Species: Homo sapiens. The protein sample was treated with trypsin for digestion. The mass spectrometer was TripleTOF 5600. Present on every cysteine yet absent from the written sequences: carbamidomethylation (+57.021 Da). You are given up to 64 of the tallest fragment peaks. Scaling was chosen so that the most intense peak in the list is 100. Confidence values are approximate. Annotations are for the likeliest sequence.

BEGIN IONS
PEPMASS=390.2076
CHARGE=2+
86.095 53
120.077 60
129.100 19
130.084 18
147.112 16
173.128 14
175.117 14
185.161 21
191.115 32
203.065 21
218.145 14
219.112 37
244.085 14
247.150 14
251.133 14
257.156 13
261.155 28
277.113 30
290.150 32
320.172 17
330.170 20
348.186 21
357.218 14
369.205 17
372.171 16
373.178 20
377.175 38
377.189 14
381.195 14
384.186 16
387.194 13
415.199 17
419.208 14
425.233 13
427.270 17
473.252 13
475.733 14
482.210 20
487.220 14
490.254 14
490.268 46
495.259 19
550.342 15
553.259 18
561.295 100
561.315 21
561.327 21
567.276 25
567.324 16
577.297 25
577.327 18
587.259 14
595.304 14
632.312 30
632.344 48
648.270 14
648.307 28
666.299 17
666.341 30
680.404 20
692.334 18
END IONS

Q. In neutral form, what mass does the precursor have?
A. In daltons, 778.401, from (m/z − 1.00728) × 2.

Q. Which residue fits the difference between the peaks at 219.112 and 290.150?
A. Gap of 71.038 observed, consistent with residue mass 71.037 for alanine (A).

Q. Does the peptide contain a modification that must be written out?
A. No, none to report.

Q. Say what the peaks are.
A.
561.295	y5
86.095	imm. L/I
632.344	y6
490.268	b5
377.175	y3
219.112	b2
191.115	a2
290.150	b3
381.195	precursor-H2O++
175.117	y1

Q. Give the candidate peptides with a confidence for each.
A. FAALSDR
Est. probability: 99%

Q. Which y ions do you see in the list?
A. y1, y3, y5 and y6.

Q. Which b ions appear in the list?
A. b2, b3 and b5.

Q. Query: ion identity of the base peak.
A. m/z 561.295 is due to y5, that is, the last 5 residues (ALSDR), charge 1+.

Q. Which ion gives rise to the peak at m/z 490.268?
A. m/z 490.268 is labelled b5, which refers to the first 5 residues (FAALS), charge 1+.